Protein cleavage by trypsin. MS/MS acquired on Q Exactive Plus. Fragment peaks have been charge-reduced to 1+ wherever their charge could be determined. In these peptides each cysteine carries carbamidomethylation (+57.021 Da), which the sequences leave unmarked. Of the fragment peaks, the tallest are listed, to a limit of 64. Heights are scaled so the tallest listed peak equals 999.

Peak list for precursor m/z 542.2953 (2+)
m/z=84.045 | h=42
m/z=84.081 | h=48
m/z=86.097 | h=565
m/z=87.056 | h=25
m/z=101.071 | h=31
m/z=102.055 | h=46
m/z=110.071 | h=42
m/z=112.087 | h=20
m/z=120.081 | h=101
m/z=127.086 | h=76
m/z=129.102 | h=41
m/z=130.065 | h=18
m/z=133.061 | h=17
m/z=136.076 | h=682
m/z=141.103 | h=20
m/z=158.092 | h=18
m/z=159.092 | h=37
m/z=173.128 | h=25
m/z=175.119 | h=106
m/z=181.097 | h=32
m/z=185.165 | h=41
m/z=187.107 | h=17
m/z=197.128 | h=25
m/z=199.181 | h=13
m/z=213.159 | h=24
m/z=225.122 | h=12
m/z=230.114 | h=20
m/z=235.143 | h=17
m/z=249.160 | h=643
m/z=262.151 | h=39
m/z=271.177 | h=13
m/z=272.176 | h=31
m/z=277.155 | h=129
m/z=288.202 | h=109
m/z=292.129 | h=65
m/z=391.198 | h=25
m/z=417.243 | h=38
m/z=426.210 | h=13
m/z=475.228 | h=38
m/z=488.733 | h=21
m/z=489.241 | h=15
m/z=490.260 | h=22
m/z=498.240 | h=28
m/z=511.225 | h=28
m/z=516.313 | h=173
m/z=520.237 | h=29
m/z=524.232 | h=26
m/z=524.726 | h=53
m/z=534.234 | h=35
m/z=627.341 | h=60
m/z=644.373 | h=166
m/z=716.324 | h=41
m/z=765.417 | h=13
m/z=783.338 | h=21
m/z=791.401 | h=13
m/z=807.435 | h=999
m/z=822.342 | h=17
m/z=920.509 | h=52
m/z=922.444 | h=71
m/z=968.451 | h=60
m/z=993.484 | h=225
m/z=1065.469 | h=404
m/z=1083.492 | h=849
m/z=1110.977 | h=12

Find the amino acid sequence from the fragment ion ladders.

Given a precursor m/z of 542.2953 and a charge of 2+, the neutral mass equals 1082.576 Da.

From the C-terminus, the y series, with water plus one proton (19.018) as its origin:
y1 175.119: +156.101 = R
y2 288.202: +113.083 = L/I
y3 417.243: +129.041 = E
y4 516.313: +99.070 = V
y5 644.373: +128.060 = Q
y6 807.435: +163.062 = Y
y7 920.509: +113.074 = L/I
End of the y ladder to MH+: 163.07 = Y

This spectrum was matched to YIYQVELR, which has a computed mass of 1082.576 Da. The steps do not tell L from I, so the letters chosen there are not shown by the ladders.

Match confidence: 99%
Annotated peaks: 84.045 -> Imm-E-H2O, 86.097 -> Imm-L/I, 101.071 -> Imm-Q, 102.055 -> Imm-E, 112.087 -> Imm-R-NH3, 136.076 -> Imm-Y, 158.092 -> y1-NH3, 175.119 -> y1, 249.160 -> a2, 271.177 -> y2-NH3, 277.155 -> b2, 288.202 -> y2, 292.129 -> int. YQ, 391.198 -> int. YQV, 417.243 -> y3, 516.313 -> y4, 520.237 -> int. YQVE, 627.341 -> y5-NH3, 644.373 -> y5, 807.435 -> y6, 920.509 -> y7